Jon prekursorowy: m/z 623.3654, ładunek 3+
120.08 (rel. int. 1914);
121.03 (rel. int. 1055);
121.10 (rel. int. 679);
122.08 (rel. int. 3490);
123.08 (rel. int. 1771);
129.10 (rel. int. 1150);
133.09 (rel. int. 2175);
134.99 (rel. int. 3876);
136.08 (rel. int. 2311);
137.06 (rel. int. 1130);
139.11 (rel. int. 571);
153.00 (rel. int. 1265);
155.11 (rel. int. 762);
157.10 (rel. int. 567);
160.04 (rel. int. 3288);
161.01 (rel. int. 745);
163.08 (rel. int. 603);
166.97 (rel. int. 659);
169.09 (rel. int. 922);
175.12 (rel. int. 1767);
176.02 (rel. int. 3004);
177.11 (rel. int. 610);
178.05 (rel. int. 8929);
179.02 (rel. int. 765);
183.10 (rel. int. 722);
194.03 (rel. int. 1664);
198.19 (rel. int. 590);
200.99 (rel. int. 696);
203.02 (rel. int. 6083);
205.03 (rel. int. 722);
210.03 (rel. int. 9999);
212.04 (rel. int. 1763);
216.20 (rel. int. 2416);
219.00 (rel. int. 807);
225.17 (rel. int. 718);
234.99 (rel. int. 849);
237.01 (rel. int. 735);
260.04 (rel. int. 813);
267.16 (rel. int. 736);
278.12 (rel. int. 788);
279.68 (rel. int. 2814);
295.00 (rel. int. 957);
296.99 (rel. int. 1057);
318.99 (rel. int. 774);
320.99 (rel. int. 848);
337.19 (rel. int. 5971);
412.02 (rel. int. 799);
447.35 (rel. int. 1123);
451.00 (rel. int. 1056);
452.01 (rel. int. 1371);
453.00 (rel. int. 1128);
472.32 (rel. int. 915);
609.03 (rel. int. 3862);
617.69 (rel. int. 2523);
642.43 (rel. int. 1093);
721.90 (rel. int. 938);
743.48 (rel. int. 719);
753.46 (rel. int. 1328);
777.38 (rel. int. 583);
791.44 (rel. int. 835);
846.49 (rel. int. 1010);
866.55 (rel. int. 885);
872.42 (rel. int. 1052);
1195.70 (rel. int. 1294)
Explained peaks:
* 129.10 = a1
* 157.10 = b1
* 175.12 = y1
* 279.68 = y4^2
* 337.19 = y5^2
* 617.69 = precursor-NH3^3
* 721.90 = y12^2
* 753.46 = b6
* 791.44 = y13-NH3^2
* 866.55 = b7
* 872.42 = y7-NH3
* 1195.70 = b10
Peptide call: (carb)-LLREVVLLTDDRNLR
ID confidence: 80%
Other possibilities: none in contention
Observed mass: 1867.074 Da

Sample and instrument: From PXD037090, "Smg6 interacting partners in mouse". Origin (species): Mus musculus. Adult mouse testis lysate in nondenaturing buffer; IP with anti-SMG6, anti-SMG7 or rabbit IgG on Dynabeads Protein G; washed; nanoLC (C18, 30 min gradient) Orbitrap MS with HCD data-dependent acquisition. Conditions of this sample: material: testis lysate; treatment: immunoprecipitation with anti-SMG6. Proteins were digested with trypsin. Setup: LTQ Orbitrap Elite, HCD.